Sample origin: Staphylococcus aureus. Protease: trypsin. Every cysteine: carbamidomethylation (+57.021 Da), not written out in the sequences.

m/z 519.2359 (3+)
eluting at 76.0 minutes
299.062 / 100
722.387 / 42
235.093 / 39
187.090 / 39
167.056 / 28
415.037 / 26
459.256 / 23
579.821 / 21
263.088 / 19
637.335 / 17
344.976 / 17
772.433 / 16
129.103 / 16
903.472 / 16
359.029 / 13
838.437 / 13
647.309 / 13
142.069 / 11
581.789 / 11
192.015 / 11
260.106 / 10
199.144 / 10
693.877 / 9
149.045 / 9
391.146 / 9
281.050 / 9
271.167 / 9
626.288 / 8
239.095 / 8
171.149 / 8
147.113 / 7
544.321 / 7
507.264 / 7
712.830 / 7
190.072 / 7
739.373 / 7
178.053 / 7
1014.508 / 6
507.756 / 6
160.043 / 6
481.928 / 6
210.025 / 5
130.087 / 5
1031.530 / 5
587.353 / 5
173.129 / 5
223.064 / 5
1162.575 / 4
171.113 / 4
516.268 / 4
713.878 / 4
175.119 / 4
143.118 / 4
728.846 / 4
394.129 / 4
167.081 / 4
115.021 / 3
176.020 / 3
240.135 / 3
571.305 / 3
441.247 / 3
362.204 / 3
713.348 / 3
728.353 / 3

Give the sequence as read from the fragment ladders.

A neutral mass of 1554.686 Da follows from the precursor at m/z 519.2359 with charge 3+.

Starting from water plus a proton (19.018), the y series reads from the C-terminus:
y1 147.113: +128.095 = K
y3 362.204: +215.091 = a gap that may be N + T, or Q + S (this step gives no order)
y4 459.256: +97.052 = P
y5 587.353: +128.097 = K
y7 772.433: +185.080 = a gap that may be A + N, or G + Q (this step gives no order)
y8 903.472: +131.039 = M
y9 1031.530: +128.058 = Q
y10 1162.575: +131.045 = M
From: last y ion; to: whole peptide (MH+); difference: 393.12 = residues not identified by this step

b ladder from the N-terminus, baseline proton = 1.007:
b2 263.088: +262.081 = a gap that may be D + F, or D + M(+15.99), or M + M (this step gives no order)
b3 394.129: +131.041 = M

Putting the steps together: {262.081}MMQM{185.080}KP{215.091}K. This is not a full sequence.

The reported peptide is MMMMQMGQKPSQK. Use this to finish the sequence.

The gap of 262.081 is MM, calculated 262.081.
The gap of 185.080 is GQ, calculated 185.080.
The gap of 215.091 is SQ, calculated 215.091.
Total: 1554.685 Da calculated, 1554.686 Da from the precursor.

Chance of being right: 99%
What each peak is:
- y1-H2O+, 129.103
- y1-NH3+, 130.087
- y1+, 147.113
- a2+, 235.093
- b2+, 263.088
- y3+, 362.204
- internal MMQ, 391.146
- b3+, 394.129
- y4-H2O+, 441.247
- y4+, 459.256
- y9-H2O++, 507.264
- y9-NH3++, 507.756
- y9++, 516.268
- y10++, 581.789
- y5+, 587.353
- y11++, 647.309
- y12++, 712.830
- y7+, 772.433
- y8+, 903.472
- y9-NH3+, 1014.508
- y9+, 1031.530
- y10+, 1162.575